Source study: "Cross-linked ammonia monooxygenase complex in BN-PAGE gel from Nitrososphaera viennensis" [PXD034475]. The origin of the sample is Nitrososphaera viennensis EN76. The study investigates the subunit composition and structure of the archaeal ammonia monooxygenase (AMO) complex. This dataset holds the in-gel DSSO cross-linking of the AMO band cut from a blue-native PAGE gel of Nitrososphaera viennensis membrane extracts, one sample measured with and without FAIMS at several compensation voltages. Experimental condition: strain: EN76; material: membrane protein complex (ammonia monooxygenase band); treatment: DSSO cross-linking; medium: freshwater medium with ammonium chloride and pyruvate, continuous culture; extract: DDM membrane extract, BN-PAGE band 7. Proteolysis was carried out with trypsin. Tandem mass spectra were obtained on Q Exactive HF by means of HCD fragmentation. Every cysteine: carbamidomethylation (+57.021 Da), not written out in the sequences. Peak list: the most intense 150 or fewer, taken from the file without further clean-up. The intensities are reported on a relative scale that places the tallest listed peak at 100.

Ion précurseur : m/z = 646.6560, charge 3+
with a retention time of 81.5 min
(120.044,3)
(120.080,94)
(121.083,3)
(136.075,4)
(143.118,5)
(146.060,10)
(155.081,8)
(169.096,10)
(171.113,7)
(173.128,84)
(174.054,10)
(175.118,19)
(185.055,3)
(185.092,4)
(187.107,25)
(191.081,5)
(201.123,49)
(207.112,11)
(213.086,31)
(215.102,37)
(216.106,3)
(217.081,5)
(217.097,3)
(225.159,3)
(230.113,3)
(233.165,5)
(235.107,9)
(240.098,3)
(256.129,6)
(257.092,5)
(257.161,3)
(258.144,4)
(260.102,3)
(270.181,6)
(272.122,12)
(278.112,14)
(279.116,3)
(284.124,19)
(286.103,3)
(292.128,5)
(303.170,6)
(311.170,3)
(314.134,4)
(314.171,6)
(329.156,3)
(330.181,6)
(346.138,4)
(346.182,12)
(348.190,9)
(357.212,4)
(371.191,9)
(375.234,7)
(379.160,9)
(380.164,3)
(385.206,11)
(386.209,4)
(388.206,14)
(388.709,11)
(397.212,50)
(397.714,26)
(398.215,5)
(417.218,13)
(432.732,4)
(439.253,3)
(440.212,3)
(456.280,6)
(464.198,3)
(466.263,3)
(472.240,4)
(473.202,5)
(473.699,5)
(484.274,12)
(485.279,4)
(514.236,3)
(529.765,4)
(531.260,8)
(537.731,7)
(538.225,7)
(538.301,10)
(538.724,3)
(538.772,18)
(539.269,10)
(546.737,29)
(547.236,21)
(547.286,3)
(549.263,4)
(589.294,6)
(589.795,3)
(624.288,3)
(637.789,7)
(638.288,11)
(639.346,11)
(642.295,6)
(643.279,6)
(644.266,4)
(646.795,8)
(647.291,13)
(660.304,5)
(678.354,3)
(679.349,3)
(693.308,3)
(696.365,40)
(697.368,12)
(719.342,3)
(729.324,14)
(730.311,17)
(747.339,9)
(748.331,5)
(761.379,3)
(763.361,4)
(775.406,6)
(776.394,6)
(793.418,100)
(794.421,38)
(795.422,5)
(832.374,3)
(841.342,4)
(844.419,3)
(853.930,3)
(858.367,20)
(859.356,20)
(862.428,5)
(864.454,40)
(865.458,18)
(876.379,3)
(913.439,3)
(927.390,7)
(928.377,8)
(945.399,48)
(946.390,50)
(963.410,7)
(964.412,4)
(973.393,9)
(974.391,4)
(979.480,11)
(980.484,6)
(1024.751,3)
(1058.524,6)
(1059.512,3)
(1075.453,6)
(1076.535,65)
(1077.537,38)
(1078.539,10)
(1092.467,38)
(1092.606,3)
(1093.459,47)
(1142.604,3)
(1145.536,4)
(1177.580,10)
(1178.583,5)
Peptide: VDVGLSW[+3.9949]TPDAPGTYTVR
Conf.: 90%
Molecular formula: C86H132N22O29 | Calculated mass: 1936.9531 Da | Explained intensity: 46% | Protein's organism: Nitrososphaera viennensis | Neutral mass: 1936.946 Da
Assigned peaks: 793.42 (y7); 1076.54 (y10); 397.21 (y7++); 696.37 (y6); 864.45 (y8); 1077.54 (y10 isotope); 794.42 (y7 isotope); 215.10 (b2); 397.71 (y7++ isotope); 187.11 (a2); 175.12 (y1); 284.12 (internal PDA); 538.77 (y10++); 865.46 (y8 isotope); 388.21 (y7-H2O++); 484.27 (b5); 697.37 (y6 isotope); 272.12 (internal DVG); 979.48 (y9); 639.35 (y5); 385.21 (internal DVGL); 388.71 (y7-H2O++ isotope); 538.30 (y4); 1078.54 (y10 2nd isotope); 539.27 (y10++ isotope); 1177.58 (y11); 379.16 (internal SW[+3.9949]T); 371.19 (b4); 375.23 (y3); 589.29 (y11++); 270.18 (internal VGL); 1058.52 (y10-H2O); 776.39 (y7-NH3); 775.41 (y7-H2O); 256.13 (internal PGT); 980.48 (y9 isotope); 456.28 (a5); 314.17 (b3); 1178.58 (y11 isotope); 795.42 (y7 2nd isotope); 862.43 (b8); 398.22 (y7++ 2nd isotope); 1145.54 (b11); 529.77 (y10-H2O++); 386.21 (internal DVGL isotope); 314.13 (internal TPD); 258.14 (internal GLS); 357.21 (internal VGLS); 136.08 (imm(Y)); 432.73 (y8++); 485.28 (b5 isotope); 311.17 (y5-H2O++); 761.38 (b7); 1059.51 (y10-NH3); 380.16 (internal SW[+3.9949]T isotope); 844.42 (b8-H2O); 216.11 (b2 isotope); 257.16 (y2-NH3); 678.35 (y6-H2O); 466.26 (b5-H2O); 589.80 (y11++ isotope)